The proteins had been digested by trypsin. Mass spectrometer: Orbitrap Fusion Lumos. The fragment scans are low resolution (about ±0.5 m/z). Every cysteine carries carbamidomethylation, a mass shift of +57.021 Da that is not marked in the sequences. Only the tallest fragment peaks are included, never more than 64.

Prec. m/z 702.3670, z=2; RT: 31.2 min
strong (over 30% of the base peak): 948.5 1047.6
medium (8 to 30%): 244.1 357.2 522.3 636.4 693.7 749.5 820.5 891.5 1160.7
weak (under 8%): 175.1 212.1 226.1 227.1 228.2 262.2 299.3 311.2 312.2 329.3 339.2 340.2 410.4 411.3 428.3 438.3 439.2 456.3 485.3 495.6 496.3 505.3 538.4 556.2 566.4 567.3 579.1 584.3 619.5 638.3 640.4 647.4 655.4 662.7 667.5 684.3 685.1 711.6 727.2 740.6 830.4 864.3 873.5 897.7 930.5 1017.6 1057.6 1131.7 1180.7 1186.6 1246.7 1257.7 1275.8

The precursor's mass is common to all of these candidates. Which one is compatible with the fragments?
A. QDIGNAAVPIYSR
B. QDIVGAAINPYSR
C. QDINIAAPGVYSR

The answer is B. b and y ions that find a matching peak: 11 for A, 18 for B and 14 for C.

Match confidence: confident
Identified fragments: 226.1 (b2-H2O) | 244.1 (b2) | 262.2 (y2) | 329.3 (a3) | 339.2 (b3-H2O) | 357.2 (b3) | 438.3 (b4-H2O) | 456.3 (b4) | 496.3 (b5-NH3) | 505.3 (y4-NH3) | 522.3 (y4) | 567.3 (b6-NH3) | 584.3 (b6) | 636.4 (y5) | 655.4 (b7) | 693.7 (precursor-H2O^2+) | 749.5 (y6) | 820.5 (y7) | 891.5 (y8) | 930.5 (y9-H2O) | 948.5 (y9) | 1047.6 (y10) | 1160.7 (y11) | 1275.8 (y12)